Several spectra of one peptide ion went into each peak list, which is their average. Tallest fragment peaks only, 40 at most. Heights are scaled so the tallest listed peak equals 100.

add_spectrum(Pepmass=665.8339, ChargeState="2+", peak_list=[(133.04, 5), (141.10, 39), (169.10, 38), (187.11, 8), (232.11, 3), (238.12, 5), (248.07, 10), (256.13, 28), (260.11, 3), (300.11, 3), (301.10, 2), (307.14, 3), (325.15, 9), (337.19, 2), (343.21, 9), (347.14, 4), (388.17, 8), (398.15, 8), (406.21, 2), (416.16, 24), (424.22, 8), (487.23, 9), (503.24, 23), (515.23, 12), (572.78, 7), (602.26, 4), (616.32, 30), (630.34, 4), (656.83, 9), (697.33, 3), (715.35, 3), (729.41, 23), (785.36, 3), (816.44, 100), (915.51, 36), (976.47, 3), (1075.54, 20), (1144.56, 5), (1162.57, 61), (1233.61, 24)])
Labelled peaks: immonium C(cam) (133.04); a(2) (141.10); b(2) (169.10); y(2) (187.11); int C(+57.02)V-28 (232.11); b(3)-18 (238.12); int SC(+57.02) (248.07); b(3) (256.13); int C(+57.02)V (260.11); y(3) (343.21); int SC(+57.02)V (347.14); a(4) (388.17); b(4)-18 (398.15); b(4) (416.16); a(5) (487.23); y(4) (503.24); b(5) (515.23); b(10)^2 (572.78); b(6) (602.26); y(5) (616.32); prec-18^2 (656.83); b(7)-18 (697.33); b(7) (715.35); y(6) (729.41); y(7) (816.44); y(8) (915.51); y(9) (1075.54); b(10) (1144.56); y(10) (1162.57); y(11) (1233.61)
Candidates:
1. PASC(+57.02)VSLLC(+57.02)RPA	secure
PTMs: carbamidomethylation on C4 and carbamidomethylation on C9; Calculated mass: 1329.6533 Da; Bond coverage: 10 of 11; Order taken from the database: P11-A12

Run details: The analysed material came from Homo sapiens. The peptide ions were fragmented by HCD.